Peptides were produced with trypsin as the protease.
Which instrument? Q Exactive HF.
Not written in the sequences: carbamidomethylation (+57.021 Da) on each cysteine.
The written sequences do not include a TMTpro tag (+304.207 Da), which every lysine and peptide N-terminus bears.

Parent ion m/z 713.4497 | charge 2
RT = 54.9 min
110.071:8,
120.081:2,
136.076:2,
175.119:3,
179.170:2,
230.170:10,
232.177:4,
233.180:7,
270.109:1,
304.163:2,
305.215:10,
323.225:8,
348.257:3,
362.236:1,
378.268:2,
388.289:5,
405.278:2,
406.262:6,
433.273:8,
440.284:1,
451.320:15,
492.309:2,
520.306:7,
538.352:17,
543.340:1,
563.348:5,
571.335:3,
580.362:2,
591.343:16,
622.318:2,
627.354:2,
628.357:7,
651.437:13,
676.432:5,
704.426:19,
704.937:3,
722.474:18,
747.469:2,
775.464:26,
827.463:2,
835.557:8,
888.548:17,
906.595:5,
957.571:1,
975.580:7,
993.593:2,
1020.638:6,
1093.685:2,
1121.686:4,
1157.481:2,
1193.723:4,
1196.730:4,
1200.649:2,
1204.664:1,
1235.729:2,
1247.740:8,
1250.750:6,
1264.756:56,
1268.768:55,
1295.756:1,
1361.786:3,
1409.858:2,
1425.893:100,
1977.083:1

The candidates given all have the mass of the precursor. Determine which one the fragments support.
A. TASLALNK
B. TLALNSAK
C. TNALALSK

Answer: C

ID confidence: 0.99
Peaks accounted for:
intact tag	305.215
a1	378.268
b1	406.262
y1	451.320
a2	492.309
b2	520.306
y2	538.352
a3	563.348
b3	591.343
y3	651.437
a4	676.432
b4	704.426
precursor-NH3++	704.937
y4	722.474
a5	747.469
b5	775.464
y5	835.557
b6	888.548
y6	906.595
b7-H2O	957.571
b7	975.580
y7	1020.638
precursor	1425.893